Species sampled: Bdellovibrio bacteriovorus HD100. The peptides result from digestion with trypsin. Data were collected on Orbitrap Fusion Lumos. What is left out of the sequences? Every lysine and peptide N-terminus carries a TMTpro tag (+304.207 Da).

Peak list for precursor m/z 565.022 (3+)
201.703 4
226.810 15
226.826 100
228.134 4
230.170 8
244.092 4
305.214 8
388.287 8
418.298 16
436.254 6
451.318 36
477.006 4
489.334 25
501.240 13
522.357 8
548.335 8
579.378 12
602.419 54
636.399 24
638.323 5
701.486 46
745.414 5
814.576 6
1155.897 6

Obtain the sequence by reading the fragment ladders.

The precursor sits at m/z 565.022 with charge 3+, so the neutral mass is 1692.044 Da.

y series, C-terminal end first, starting from the mass of water plus a proton (19.018):
y1 451.318: +432.300 = K(+304.21)
y2 522.357: +71.039 = A
y3 579.378: +57.021 = G
y4 636.399: +57.021 = G
Intact peptide (MH+) less the final y ion: 1056.65 = a gap of unknown composition

b ladder, starting at 1.007 for a proton, read from the N-terminus:
b1 418.298: +417.291 = L/I with the terminal +304.21
b2 489.334: +71.036 = A
b3 602.419: +113.085 = L/I
b4 701.486: +99.067 = V
b5 814.576: +113.090 = L/I

Across the two ladders, b 814.576 to the complement of y 636.399: 243.08 = tentatively D + Q, or E + N, or G + W, order unknown

Reading, N- to C-terminus: LALVL[243.08]GGAK (unresolved stretches are given as masses). Leu and Ile weigh the same, so both are written L.

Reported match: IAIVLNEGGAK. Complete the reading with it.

243.08 = NE (calculated 243.086)
The peptide's calculated mass is 1692.043 Da.

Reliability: 0.99
Matched peaks: 228.134 is internal LN; 244.092 is internal NE; 305.214 is cleaved tag; 418.298 is b1; 451.318 is y1; 489.334 is b2; 522.357 is y2; 579.378 is y3; 602.419 is b3; 636.399 is y4; 701.486 is b4; 814.576 is b5